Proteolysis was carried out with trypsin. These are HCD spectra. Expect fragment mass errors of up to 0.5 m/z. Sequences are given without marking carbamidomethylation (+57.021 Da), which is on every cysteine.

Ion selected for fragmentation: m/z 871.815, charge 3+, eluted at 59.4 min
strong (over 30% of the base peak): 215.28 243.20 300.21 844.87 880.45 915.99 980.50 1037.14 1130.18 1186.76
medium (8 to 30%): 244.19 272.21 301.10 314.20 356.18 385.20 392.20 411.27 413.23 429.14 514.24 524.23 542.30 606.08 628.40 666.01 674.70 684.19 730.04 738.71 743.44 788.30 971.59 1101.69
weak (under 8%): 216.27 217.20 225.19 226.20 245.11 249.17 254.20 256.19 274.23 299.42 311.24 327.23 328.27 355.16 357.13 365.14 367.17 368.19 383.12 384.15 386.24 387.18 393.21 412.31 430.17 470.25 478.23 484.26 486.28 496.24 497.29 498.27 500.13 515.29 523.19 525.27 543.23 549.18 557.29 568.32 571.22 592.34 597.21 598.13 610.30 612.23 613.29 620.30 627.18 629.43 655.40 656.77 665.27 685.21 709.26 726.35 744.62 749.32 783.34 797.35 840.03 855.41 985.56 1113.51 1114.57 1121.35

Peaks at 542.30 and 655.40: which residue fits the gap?
Taking the difference yields 113.10, in agreement with leucine or isoleucine (L/I), residue mass 113.08.

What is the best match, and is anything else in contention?
  IELGEIEAALVQHPQLEDAAVIVR | almost certain

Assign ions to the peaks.
mz,ion
274.23,y2
387.18,y3
486.28,y4
628.40,y6
743.44,y7
985.56,y9
606.08,y11^2+
674.70,y12^2+
738.71,y13^2+
788.30,y14^2+
844.87,y15^2+
880.45,y16^2+
915.99,y17^2+
980.50,y18^2+
243.20,b2
356.18,b3
413.23,b4
542.30,b5
655.40,b6
256.19,y2-18
524.23,b5-18
215.28,a2
385.20,a4
514.24,a5
525.27,b5-18 isotope
543.23,b5 isotope
629.43,y6 isotope
744.62,y7 isotope

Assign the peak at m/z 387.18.
Peak at m/z 387.18, assigned y3: the last 3 residues (IVR), charge 1+.